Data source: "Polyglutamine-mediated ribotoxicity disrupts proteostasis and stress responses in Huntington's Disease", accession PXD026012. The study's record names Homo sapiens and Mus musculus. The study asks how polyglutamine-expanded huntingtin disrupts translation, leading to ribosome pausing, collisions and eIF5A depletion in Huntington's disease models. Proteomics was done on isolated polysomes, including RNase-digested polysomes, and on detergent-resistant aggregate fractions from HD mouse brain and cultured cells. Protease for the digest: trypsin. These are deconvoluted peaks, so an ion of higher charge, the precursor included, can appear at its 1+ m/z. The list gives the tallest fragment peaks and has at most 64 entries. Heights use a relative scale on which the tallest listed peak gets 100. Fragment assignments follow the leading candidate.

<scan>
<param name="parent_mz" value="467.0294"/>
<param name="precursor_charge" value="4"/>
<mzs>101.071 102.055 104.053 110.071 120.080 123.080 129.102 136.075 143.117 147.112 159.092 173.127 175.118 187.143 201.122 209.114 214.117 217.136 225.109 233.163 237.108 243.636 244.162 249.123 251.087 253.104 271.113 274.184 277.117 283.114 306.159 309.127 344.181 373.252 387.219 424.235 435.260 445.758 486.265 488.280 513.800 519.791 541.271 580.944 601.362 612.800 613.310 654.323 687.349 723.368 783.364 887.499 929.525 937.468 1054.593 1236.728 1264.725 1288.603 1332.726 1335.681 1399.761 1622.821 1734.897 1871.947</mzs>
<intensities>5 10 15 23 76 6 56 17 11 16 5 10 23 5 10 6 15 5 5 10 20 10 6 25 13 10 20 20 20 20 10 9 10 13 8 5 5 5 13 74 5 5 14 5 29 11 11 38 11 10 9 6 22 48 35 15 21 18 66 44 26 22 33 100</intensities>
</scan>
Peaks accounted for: {"175.118": "y(1)", "214.117": "b(2)", "274.184": "y(2)", "373.252": "y(3)", "488.280": "y(4)", "601.362": "y(5)", "1054.593": "b(11)", "1236.728": "a(13)", "1264.725": "b(13)"}
Best hit: VNAAKNKTGVAPIIDVVR (prob. 90%)
Modified residues: none
Theoretical neutral mass: 1864.0894 Da
Intensity explained: 20%
Neutral mass: 1864.088 Da
Stretches of unproven order: V1-N2, A3-A11, P12-I13